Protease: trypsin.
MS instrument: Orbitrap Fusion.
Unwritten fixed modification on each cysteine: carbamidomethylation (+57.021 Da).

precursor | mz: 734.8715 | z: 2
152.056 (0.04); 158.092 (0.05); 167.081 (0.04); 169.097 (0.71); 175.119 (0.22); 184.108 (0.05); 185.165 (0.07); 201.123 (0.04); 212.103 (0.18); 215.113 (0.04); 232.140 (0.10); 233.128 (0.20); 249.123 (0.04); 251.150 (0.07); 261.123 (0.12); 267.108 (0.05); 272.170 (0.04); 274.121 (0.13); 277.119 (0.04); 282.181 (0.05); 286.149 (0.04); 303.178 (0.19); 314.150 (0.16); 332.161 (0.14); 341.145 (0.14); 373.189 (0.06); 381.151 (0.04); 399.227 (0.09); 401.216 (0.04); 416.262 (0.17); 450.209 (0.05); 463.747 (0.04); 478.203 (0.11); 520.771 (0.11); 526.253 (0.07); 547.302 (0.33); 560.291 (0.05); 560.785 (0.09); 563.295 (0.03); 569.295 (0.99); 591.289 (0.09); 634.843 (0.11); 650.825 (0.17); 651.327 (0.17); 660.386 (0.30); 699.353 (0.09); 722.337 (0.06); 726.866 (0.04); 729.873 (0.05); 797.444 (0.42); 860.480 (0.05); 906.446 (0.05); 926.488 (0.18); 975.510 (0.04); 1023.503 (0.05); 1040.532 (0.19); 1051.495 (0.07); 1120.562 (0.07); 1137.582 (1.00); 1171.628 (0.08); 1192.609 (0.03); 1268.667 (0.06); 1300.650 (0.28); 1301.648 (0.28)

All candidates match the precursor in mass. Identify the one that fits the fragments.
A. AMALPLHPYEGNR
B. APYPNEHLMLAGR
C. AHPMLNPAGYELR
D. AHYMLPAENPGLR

Choose B, APYPNEHLMLAGR. Matched ions (b and y): 3 for A, 19 for B, 2 for C and 2 for D.

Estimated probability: 0.99
Peak annotations:
y1-17: 158.092
b2: 169.097
y1: 175.119
int. PN-28: 184.108
int. PN: 212.103
y2-17: 215.113
y2: 232.140
int. PY-28: 233.128
int. HL: 251.150
int. PY: 261.123
int. EH: 267.108
y3-17: 286.149
y3: 303.178
b3-18: 314.150
b3: 332.161
int. PNE: 341.145
int. MLAG: 373.189
int. NEH: 381.151
y7^2+: 399.227
y4: 416.262
y8^2+: 463.747
int. PNEH: 478.203
y9^2+: 520.771
y5: 547.302
y10-18^2+: 560.291
y10-17^2+: 560.785
y10^2+: 569.295
int. PNEHL: 591.289
y11^2+: 650.825
y11^2+ M+1: 651.327
y6: 660.386
y12^2+: 699.353
y7: 797.444
y8: 926.488
y9-17: 1023.503
y9: 1040.532
y10-17: 1120.562
y10: 1137.582
y11: 1300.650
y11 M+1: 1301.648